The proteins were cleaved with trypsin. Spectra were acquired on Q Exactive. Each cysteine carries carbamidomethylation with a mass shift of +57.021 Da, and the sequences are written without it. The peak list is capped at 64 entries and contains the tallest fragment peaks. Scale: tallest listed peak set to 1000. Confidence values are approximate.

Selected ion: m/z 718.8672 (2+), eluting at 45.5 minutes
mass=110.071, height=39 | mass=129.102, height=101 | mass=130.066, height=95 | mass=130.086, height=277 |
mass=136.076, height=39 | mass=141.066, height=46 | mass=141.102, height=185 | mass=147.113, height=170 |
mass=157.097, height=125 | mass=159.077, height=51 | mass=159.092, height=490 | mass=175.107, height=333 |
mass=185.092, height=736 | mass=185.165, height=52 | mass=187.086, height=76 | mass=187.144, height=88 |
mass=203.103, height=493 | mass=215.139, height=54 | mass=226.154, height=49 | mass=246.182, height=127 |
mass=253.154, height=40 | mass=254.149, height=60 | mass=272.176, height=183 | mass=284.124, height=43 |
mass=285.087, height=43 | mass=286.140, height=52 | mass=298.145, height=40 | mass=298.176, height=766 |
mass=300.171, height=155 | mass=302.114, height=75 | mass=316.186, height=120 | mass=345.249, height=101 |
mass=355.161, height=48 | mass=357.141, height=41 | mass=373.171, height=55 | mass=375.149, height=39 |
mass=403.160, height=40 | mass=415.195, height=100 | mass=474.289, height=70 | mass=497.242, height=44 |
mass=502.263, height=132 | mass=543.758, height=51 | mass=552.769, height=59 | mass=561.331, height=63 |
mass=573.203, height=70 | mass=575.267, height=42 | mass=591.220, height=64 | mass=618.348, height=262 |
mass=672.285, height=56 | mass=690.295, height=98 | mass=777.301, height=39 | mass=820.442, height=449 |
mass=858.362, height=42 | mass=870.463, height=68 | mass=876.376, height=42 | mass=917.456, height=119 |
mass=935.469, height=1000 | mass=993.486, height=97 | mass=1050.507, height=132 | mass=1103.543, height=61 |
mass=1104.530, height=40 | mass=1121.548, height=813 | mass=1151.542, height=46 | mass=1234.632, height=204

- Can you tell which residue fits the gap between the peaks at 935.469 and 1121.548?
  The difference is 186.079, which corresponds to tryptophan (W), residue mass 186.079.

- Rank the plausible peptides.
  TTLWDTTGSEVVK, 99%

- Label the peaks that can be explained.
  129.102 [y1-18], 130.086 [y1-17], 141.066 [internal TG-18], 147.113 [y1], 159.077 [internal TG], 159.092 [imm W], 175.107 [a2], 185.092 [b2-18], 187.144 [internal TL-28], 203.103 [b2], 215.139 [internal TL], 246.182 [y2], 272.176 [internal LW-28], 298.176 [b3-18], 300.171 [internal LW], 302.114 [internal WD], 316.186 [b3], 345.249 [y3], 373.171 [internal GSEV], 375.149 [internal DTTG], 403.160 [internal WDT], 415.195 [internal LWD], 474.289 [y4], 502.263 [b4], 552.769 [y10-17^2+], 618.348 [y6], 820.442 [y8], 917.456 [y9-18], 935.469 [y9], 1103.543 [y10-18], 1104.530 [y10-17], 1121.548 [y10], 1234.632 [y11]

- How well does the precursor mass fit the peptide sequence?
  Calculated m/z: 718.8670; error: +0.3 ppm.